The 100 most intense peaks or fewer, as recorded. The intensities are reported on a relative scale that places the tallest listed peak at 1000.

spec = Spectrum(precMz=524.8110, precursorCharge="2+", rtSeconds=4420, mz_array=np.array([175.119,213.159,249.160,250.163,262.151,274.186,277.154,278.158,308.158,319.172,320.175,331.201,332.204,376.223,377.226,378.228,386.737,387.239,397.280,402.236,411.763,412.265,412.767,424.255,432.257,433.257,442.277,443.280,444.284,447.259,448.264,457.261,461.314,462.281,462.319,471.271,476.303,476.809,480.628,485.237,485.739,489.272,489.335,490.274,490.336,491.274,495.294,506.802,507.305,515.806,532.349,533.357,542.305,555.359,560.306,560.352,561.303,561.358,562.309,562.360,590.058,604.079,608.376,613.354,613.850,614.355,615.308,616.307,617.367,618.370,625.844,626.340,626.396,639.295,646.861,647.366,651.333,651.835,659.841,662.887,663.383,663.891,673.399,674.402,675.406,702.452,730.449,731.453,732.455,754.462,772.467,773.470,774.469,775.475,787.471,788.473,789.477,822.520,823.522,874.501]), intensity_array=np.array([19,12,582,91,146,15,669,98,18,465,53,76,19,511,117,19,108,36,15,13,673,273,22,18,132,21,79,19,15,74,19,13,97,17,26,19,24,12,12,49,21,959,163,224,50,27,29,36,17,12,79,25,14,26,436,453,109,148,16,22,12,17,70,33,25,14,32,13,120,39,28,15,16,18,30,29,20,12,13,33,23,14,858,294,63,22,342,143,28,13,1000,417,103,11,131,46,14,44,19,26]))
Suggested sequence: YLVLAGLGSR
Certainty: low, 50%
Runners-up: YIVLAGLGSR (low, 50%)
These differ only by I and L, which have the same mass.
Precursor neutral mass: 1047.607 Da
Fragment ions (first sequence): 772.467 is y8 | 673.399 is y7 | 277.154 is b2 | 249.160 is a2 | 376.223 is b3 | 319.172 is y3 | 773.470 is y8 isotope | 730.449 is b7 | 674.402 is y7 isotope | 262.151 is y2 | 731.453 is b7 isotope | 432.257 is y4 | 787.471 is b8 | 617.367 is b6 | 377.226 is b3 isotope | 386.737 is y8++ | 774.469 is y8 2nd isotope | 278.158 is b2 isotope | 250.163 is a2 isotope | 675.406 is y7 2nd isotope | 320.175 is y3 isotope | 788.473 is b8 isotope | 618.370 is b6 isotope | 387.239 is y8++ isotope | 732.455 is b7 2nd isotope | 874.501 is b9 | 702.452 is a7 | 433.257 is y4 isotope | 471.271 is y5-H2O | 175.119 is y1 | 378.228 is b3 2nd isotope | 397.280 is internal LVLA | 789.477 is b8 2nd isotope | 542.305 is y6-H2O | 754.462 is y8-H2O | 515.806 is precursor-H2O++ | 213.159 is internal LV | 775.475 is y8 3rd isotope

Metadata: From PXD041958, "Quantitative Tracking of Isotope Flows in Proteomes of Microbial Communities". Sample conditions: organism: acid mine drainage microbial community; material: biofilm; time: time point 0; setting: laboratory bioreactor, 40 °C, aerobic. Digestion: trypsin. Instrument used: LTQ Orbitrap Velos. Fragmentation used: CID.